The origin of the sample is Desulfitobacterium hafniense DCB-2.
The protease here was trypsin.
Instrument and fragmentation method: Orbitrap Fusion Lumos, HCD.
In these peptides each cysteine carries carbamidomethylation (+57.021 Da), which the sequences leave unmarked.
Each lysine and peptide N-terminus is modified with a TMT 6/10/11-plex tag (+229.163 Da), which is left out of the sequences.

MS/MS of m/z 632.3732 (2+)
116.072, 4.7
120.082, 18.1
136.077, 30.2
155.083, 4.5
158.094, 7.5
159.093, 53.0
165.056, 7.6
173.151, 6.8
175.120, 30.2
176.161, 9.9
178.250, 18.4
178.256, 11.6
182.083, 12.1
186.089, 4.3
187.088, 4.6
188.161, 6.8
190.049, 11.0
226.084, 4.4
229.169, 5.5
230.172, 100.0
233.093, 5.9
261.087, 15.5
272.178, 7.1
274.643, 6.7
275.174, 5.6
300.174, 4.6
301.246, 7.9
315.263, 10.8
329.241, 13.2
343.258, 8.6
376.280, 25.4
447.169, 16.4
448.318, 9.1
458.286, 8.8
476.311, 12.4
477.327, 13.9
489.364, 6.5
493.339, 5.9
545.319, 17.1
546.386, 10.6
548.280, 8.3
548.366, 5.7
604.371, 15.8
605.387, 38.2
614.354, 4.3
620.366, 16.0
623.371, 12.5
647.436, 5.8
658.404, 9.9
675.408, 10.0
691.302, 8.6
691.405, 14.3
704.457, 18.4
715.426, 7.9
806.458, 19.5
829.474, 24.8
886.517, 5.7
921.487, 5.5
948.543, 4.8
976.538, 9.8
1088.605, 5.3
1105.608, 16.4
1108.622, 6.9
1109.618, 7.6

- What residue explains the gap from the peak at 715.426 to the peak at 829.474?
  The spacing comes out at 114.048. That corresponds to asparagine (N), residue mass 114.043.

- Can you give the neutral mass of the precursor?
  Result 1262.732 Da; calc: (m/z − 1.00728) × 2.

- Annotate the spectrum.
  175.120 y1 +R | 806.458 y7 | 921.487 y8 +D | 343.258 b1 +I | 458.286 b2 +D | 545.319 b3 +S | 658.404 b4 +L | 715.426 b5 +G | 829.474 b6 +N | 976.538 b7 +F | 158.094 y1-17 | 315.263 a1 | 948.543 a7 | 623.371 p-18(2+) | 120.082 F immonium | 230.172 tag ion

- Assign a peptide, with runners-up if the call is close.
  IDSLGNFIR
Probability correct: 0.99

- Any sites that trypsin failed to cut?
  No site was missed.